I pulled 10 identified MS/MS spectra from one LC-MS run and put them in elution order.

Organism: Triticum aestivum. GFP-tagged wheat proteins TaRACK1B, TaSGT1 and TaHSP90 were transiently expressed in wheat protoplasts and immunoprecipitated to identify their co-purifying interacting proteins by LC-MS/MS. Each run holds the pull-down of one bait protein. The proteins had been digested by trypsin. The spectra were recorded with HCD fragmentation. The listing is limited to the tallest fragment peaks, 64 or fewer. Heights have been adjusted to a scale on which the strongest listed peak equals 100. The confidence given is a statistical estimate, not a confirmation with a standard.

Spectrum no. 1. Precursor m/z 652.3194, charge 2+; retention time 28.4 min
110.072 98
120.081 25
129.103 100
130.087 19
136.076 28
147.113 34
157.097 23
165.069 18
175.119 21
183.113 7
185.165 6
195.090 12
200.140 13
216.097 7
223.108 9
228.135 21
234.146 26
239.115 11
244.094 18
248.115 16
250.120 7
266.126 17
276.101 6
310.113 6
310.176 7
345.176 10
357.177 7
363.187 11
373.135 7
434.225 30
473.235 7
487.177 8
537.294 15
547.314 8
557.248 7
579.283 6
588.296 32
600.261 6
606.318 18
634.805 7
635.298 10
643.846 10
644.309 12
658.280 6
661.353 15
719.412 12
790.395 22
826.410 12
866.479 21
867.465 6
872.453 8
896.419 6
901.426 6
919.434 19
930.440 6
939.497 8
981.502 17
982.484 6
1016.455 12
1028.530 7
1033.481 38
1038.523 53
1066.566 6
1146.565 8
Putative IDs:
1. M(ox)QGVNTALYYK [90%]
Modifications: oxidation on M1 | Explained intensity: 20% | Backbone bonds with an ion: 5 of 10 | Precursor neutral mass: 1302.624 Da | Stretches of unproven order: M1-Q2, G3-V4, N5-L8
Assignments: 129.10: y1-H2O, 147.11: y1, 136.08: Y immonium, 130.09: y1-NH3, 872.45: y7, 1028.53: y9, 473.24: y3, 310.18: y2, 276.10: b2

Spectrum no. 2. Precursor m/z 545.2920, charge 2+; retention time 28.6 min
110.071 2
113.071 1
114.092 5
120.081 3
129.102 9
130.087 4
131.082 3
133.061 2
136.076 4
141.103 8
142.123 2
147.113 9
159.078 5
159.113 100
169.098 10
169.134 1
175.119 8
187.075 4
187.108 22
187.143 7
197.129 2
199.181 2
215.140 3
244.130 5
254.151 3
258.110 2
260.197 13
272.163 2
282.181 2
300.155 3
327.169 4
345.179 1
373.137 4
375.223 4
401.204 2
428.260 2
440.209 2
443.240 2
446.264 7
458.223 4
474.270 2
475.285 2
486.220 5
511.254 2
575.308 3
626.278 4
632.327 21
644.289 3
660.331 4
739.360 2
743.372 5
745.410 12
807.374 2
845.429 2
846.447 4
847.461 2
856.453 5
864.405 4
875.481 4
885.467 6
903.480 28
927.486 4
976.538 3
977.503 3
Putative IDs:
1. SVGTLGEADLK [99%]
Modifications: none | Explained intensity: 73% | Backbone bonds with an ion: 9 of 10 | Precursor neutral mass: 1088.569 Da | Stretches of unproven order: S1-V2
Assignments: 159.11: a2, 903.48: y9, 187.11: b2, 632.33: y6, 260.20: y2, 745.41: y7, 169.10: b2-H2O, 147.11: y1, 129.10: y1-H2O, 187.14: internal TL-CO, 446.26: y4, 885.47: y9-H2O, 159.08: internal GT, 244.13: b3, 373.14: internal GEAD, 375.22: y3, 130.09: y1-NH3, 327.17: b4-H2O, 215.14: internal TL, 254.15: internal GTL-H2O, 300.16: internal LGE, 575.31: y5, 131.08: internal GT-CO, 443.24: y9-H2O++, 258.11: internal GEA, 401.20: internal TLGE, 197.13: internal TL-H2O, 272.16: internal GTL, 345.18: b4

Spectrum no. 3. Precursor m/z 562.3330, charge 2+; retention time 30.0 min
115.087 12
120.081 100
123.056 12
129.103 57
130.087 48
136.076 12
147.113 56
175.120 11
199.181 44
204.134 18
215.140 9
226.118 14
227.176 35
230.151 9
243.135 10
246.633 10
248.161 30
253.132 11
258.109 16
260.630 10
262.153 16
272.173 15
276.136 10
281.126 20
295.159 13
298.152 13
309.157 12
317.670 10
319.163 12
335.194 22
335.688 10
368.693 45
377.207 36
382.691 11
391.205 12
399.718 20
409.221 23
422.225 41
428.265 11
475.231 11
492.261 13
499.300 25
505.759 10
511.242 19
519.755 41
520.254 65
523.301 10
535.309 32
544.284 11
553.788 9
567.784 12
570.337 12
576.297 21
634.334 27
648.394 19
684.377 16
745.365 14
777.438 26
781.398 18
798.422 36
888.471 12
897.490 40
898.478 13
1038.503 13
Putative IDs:
1. LLVNNAAGVPR [99%]
Modifications: none | Explained intensity: 21% | Backbone bonds with an ion: 8 of 10 | Precursor neutral mass: 1122.651 Da | Stretches of unproven order: G8-V9
Assignments: 199.18: a2, 897.49: y9, 798.42: y8, 227.18: b2, 499.30: y5, 399.72: y8++, 781.40: y8-NH3, 684.38: y7, 272.17: y2, 570.34: y6, 391.21: y8-NH3++, 428.27: y4, 175.12: y1

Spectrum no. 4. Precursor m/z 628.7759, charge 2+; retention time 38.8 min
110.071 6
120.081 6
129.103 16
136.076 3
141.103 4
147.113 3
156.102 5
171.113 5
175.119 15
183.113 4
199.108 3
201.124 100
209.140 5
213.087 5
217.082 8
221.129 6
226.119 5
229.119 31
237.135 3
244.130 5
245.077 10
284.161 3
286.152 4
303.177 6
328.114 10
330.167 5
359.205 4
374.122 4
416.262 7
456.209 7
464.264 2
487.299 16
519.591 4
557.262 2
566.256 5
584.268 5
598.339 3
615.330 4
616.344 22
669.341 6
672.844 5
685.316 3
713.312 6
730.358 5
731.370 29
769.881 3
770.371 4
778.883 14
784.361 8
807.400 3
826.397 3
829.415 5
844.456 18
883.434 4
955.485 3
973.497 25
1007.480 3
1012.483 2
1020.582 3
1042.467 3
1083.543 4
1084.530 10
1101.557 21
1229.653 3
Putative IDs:
1. DEEVDYFPSR [90%]
Modifications: none | Explained intensity: 13% | Backbone bonds with an ion: 6 of 9 | Precursor neutral mass: 1255.537 Da | Stretches of unproven order: D1-E2, Y6-F7, P8-S9
Assignments: 175.12: y1, 245.08: b2, 784.36: y6, 217.08: a2, 120.08: F immonium, 669.34: y5, 883.43: y7, 359.21: y3, 374.12: b3, 136.08: Y immonium, 1012.48: y8
Likely interfering peptide: DITPDDKQELDEALQR, charge 3, m/z 629.31; its peaks: 229.12: b2, 303.18: y2, 330.17: b3, 416.26: y3, 487.30: y4, 616.34: y5, 731.37: y6, 844.46: y7, 973.50: y8, 1042.47: b9, 1101.56: y9, 1229.65: y10

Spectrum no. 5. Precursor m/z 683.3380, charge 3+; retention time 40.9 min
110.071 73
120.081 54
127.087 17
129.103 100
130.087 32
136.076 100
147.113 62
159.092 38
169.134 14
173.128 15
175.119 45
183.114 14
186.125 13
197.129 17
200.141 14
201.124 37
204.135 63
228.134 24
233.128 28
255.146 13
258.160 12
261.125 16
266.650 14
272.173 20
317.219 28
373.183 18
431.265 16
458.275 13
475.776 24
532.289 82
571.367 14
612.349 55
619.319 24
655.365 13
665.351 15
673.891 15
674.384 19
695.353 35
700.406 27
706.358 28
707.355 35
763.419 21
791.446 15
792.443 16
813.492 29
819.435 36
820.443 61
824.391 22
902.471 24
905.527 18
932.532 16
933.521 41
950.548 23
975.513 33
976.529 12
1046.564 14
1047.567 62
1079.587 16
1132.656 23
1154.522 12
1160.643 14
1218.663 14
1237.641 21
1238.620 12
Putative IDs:
1. EDLARPVLGGSEEYPYPR [90%]
Modifications: none | Explained intensity: 24% | Backbone bonds with an ion: 7 of 17 | Protein match: Lipoxygenase (LOC123190851, A0A3B6B7P9) | Species: Triticum aestivum | Precursor neutral mass: 2046.992 Da | Stretches of unproven order: E1-D2, L3-L8, G9-E12, P15-Y16
Assignments: 136.08: Y immonium, 532.29: y4, 175.12: y1, 933.52: b9-H2O, 695.35: y5, 902.47: y16++, 228.13: internal LGG, 824.39: y6, 763.42: b7-H2O, 272.17: y2, 266.65: y4++, 255.15: y2-NH3, 1154.52: y10
Likely interfering peptide: RTDGIYIINLGK, charge 2, m/z 681.89; its peaks: 147.11: y1, 204.14: y2, 317.22: y3, 373.18: b3, 431.27: y4, 706.36: b6, 819.44: b7, 1046.56: b9

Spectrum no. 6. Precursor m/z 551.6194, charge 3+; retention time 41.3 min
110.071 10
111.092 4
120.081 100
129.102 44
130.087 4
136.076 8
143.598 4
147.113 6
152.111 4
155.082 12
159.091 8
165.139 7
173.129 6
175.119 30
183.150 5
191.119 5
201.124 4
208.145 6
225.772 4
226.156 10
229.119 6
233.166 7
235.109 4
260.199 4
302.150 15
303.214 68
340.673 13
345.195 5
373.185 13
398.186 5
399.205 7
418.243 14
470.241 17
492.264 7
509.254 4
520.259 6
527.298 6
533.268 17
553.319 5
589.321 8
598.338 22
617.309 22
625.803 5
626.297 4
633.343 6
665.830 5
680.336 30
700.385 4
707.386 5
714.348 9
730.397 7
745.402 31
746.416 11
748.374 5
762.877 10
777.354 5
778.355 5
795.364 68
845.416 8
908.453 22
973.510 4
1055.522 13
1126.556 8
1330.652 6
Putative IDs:
1. KPPGFAFIDFDDKR [99%]
Modifications: none | Explained intensity: 75% | Backbone bonds with an ion: 12 of 13 | Precursor neutral mass: 1651.836 Da | Stretches of unproven order: G4-F5
Assignments: 120.08: F immonium, 303.21: y2, 795.36: y6, 745.40: b7, 680.34: y5, 175.12: y1, 908.45: y7, 598.34: b6, 617.31: internal PPGFAF, 533.27: y4, 470.24: internal PPGFA, 302.15: internal PGF, 418.24: y3, 1055.52: y8, 373.19: internal PGFA, 340.67: y5++, 155.08: internal PG, 226.16: b2, 762.88: y13++, 714.35: y12++, 1126.56: y9, 399.21: internal PPGF, 229.12: internal ID, 520.26: internal PGFAF, 1330.65: y11, 208.15: b2-H2O, 527.30: b5, 633.34: internal PGFAFI, 398.19: y6++, 777.35: y6-H2O, 665.83: y11++, 973.51: b9, 143.60: y2-NH3++, 152.11: y2++, 201.12: internal ID-CO

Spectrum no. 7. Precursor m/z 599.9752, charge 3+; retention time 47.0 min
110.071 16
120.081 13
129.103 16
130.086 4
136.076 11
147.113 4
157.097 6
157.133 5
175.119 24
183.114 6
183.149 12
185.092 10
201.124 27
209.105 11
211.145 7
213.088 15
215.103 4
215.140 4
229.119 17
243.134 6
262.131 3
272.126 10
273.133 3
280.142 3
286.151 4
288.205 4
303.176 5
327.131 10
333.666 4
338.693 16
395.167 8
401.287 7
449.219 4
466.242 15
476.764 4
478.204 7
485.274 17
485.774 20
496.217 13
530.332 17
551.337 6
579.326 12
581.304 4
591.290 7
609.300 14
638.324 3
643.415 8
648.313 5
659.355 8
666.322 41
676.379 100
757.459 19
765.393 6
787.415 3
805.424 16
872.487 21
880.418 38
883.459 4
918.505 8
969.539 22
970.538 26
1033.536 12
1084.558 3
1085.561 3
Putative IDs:
1. HAADTLGVDLEPLYQR [99%]
Modifications: none | Explained intensity: 62% | Backbone bonds with an ion: 14 of 15 | Precursor neutral mass: 1796.904 Da | Stretches of unproven order: H1-A2
Assignments: 676.38: y5, 666.32: b7, 880.42: b9, 175.12: y1, 110.07: H immonium, 129.10: internal GV-CO, 338.69: y5++, 805.42: y6, 466.24: y3, 609.30: b6, 496.22: b5, 579.33: y4, 1033.54: y8, 183.15: internal PL-CO, 136.08: Y immonium, 209.11: b2, 272.13: internal GVD, 395.17: b4, 918.51: y7, 659.36: y5-NH3, 211.15: internal PL, 478.20: b5-H2O, 591.29: b6-H2O, 765.39: b8, 157.10: internal GV, 243.13: internal LE, 648.31: b7-H2O, 303.18: y2, 215.10: internal VD, 215.14: internal TL, 449.22: y3-NH3, 286.15: y2-NH3, 581.30: a6, 333.67: b7++, 787.42: y6-H2O, 638.32: a7, 280.14: b3, 262.13: b3-H2O
Likely interfering peptide: IDPDNIEILR, charge 2, m/z 599.33; its peaks: 229.12: b2, 288.21: y2, 401.29: y3, 530.33: y4, 643.42: y5, 757.46: y6, 872.49: y7, 969.54: y8

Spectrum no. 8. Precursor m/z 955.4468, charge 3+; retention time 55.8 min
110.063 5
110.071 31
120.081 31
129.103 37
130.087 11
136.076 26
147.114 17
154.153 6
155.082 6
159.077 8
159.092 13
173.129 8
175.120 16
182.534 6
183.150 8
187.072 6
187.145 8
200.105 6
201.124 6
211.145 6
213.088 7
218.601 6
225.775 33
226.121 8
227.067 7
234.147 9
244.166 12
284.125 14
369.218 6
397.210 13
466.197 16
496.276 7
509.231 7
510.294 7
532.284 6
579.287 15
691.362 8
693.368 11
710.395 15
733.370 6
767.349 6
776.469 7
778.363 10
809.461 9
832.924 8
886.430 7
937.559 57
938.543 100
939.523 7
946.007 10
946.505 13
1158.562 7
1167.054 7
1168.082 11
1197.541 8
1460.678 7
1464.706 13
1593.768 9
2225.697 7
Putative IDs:
1. GTEDEPGEIVMIEGPIHSSNMMLYSK [90%]
Modifications: none | Explained intensity: 29% | Backbone bonds with an ion: 9 of 25 | Protein match: KOW domain-containing protein (CFC21_104658, A0A9R1MAB1) | Species: Triticum aestivum | Precursor neutral mass: 2863.319 Da | Stretches of unproven order: G1-T2, E3-I12, G14-I16, H17-S19, N20-M22
Assignments: 129.10: y1-H2O, 110.07: H immonium, 136.08: Y immonium, 147.11: y1, 284.13: internal EPG, 397.21: y3, 1464.71: y13, 130.09: y1-NH3, 1593.77: y14, 234.15: y2, 159.08: b2, 1197.54: y10, 886.43: y7, 1158.56: y21-NH3++, 510.29: y4, 496.28: internal PGEIV

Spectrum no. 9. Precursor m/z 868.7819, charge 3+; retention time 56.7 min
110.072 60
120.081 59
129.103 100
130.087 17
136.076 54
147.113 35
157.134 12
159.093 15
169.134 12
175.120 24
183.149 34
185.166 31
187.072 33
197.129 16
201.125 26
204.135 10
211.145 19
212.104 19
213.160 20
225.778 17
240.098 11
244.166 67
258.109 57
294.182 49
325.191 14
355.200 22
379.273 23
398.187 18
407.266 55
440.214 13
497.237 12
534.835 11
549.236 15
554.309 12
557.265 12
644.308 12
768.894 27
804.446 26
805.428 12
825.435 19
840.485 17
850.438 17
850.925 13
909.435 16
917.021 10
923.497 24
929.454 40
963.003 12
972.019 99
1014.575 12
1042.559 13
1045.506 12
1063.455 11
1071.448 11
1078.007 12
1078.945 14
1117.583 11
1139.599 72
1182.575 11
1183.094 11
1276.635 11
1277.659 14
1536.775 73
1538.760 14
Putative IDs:
1. EGALSGFPPVIPYHPLPASVSDEPK [99%]
Modifications: none | Explained intensity: 73% | Backbone bonds with an ion: 11 of 24 | Precursor neutral mass: 2603.324 Da | Stretches of unproven order: E1-G2, S5-F7, P9-V10, P12-H14, P15-L16, P17-E23
Assignments: 129.10: y1-H2O, 972.02: y18++, 1536.78: y14, 1139.60: y11, 244.17: y2, 110.07: H immonium, 120.08: F immonium, 258.11: b3, 407.27: internal PPVI, 136.08: Y immonium, 294.18: internal PPV, 929.45: y9, 147.11: y1, 183.15: internal IP-CO, 187.07: b2, 185.17: internal VI-CO, 768.89: y14++, 201.13: internal LS, 923.50: y17++, 355.20: y3-H2O, 213.16: internal VI, 211.15: internal IP, 825.44: y15++, 398.19: internal PYH, 130.09: y1-NH3, 197.13: internal PV, 440.21: b5-H2O, 644.31: b7-H2O, 169.13: internal PV-CO, 557.27: y5-H2O, 497.24: b6-H2O, 240.10: b3-H2O, 1117.58: y21++

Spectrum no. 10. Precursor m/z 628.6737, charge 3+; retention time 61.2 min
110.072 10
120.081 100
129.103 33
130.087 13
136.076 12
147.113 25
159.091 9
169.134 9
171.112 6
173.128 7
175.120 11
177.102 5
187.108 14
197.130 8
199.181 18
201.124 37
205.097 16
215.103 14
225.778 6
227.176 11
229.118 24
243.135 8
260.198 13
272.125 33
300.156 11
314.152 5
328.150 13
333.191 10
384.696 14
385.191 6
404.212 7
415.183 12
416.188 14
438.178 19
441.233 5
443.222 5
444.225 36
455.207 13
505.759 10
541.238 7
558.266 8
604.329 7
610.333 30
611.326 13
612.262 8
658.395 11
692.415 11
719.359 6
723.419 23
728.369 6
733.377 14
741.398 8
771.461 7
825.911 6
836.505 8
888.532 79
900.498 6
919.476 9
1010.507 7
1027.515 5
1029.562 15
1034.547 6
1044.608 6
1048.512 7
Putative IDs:
1. RLPQDLLESVESLAADK [99%]
Modifications: none | Explained intensity: 21% | Backbone bonds with an ion: 8 of 16 | Precursor neutral mass: 1882.999 Da | Stretches of unproven order: R1-D5, S9-V10, S12-L13, A14-D16
Assignments: 129.10: y1-H2O, 610.33: b5, 147.11: y1, 723.42: b6, 733.38: y7, 130.09: y1-NH3, 175.12: b3-H2O++, 919.48: y9, 836.51: b7, 604.33: y6, 1048.51: y10, 404.21: y4, 1034.55: b9-H2O